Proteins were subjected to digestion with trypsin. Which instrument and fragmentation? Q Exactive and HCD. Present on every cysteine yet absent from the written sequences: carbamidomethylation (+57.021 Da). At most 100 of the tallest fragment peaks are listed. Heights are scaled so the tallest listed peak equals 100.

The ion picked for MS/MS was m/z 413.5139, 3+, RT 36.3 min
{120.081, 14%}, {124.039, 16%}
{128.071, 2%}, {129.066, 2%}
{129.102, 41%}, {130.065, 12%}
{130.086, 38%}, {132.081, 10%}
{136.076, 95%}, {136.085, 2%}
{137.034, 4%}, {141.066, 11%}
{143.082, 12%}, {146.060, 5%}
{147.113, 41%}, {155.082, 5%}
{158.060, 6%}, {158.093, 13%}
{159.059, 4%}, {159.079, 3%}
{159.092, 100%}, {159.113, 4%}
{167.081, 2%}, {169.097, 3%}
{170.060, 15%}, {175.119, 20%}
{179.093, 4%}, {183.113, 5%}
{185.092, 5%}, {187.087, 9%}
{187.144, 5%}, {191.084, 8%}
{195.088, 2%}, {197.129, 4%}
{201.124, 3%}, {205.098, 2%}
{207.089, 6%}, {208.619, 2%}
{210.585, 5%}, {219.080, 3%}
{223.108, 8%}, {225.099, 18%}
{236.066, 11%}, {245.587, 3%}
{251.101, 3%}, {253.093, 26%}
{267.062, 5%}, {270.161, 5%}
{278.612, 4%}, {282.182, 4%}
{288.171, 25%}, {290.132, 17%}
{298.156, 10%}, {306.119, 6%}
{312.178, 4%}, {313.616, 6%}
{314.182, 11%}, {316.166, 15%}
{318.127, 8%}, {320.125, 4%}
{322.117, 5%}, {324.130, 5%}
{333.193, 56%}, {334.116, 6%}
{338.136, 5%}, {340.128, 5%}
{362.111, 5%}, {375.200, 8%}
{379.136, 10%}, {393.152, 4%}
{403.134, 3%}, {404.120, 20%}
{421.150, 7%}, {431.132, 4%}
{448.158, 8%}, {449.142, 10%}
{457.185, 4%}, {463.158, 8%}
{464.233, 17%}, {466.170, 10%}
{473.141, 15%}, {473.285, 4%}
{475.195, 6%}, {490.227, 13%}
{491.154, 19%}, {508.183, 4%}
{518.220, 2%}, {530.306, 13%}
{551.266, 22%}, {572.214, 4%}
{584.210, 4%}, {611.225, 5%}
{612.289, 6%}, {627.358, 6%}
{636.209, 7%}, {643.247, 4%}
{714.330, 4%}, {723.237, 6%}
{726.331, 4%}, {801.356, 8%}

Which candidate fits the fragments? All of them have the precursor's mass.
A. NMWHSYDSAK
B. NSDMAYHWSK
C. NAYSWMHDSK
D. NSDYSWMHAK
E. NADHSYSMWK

The answer is NADHSYSMWK, option E. b and y ion matches: 1 for A, 2 for B, 1 for C, 1 for D and 6 for E.

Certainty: very high, 99%
Matched peaks:
y1 +K: 147.113
y2 +W: 333.193
y3 +M: 464.233
y4 +S: 551.266
y5 +Y: 714.330
y6 +S: 801.356
y1-H2O: 129.102
y1-NH3: 130.086
y2-NH3: 316.166
y8-H2O^2+: 518.220
b4-NH3: 421.150
b4-H2O^2+: 210.585
b5-NH3: 508.183
a2: 158.093
SYS-H2O internal: 320.125
DHS-H2O internal: 322.117
ADH internal: 324.130
SYS internal: 338.136
DHS internal: 340.128
HSYS internal: 475.195
immonium Y: 136.076
immonium W: 159.092